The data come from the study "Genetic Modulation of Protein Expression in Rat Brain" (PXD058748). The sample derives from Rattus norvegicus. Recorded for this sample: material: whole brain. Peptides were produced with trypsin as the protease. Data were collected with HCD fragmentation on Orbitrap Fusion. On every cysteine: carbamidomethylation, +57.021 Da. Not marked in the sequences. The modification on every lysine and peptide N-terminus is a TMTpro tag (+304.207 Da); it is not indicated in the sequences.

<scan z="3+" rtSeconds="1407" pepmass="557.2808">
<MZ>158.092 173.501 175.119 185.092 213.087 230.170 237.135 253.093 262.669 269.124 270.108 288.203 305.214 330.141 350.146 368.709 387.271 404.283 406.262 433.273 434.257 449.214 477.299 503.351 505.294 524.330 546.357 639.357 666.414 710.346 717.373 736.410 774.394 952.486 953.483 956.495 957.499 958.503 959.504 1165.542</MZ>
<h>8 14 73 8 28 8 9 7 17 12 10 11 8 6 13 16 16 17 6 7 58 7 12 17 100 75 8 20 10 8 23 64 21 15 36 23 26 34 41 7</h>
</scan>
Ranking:
  EAPDGCPDHVLR (0.99)
Modified residues: only the fixed ones; Molecular formula: C64[13C]7H113N19[15N]2O23S; Monoisotopic mass: 1668.8214 Da; Mass error: -0.5 ppm; Share of listed intensity explained: 69%; Backbone bonds with an ion: 10 of 11; Protein: Neurochondrin (Ncdn, O35095); Organism: Rattus norvegicus; Order not fixed by the main ion series: P3-D4
Ion assignments:
505.29: b2
524.33: y4
175.12: y1
736.41: y6
434.26: b1
213.09: internal PD
717.37: b4
774.39: b5
639.36: y5
262.67: y4²⁺
368.71: y6²⁺
387.27: y3
350.15: internal PDH
477.30: a2
288.20: y2
270.11: internal PDG
237.14: internal HV
305.21: tag ion
158.09: y1-NH3
185.09: internal PD-CO
1165.54: y10
449.21: internal PDHV
253.09: internal DH
406.26: a1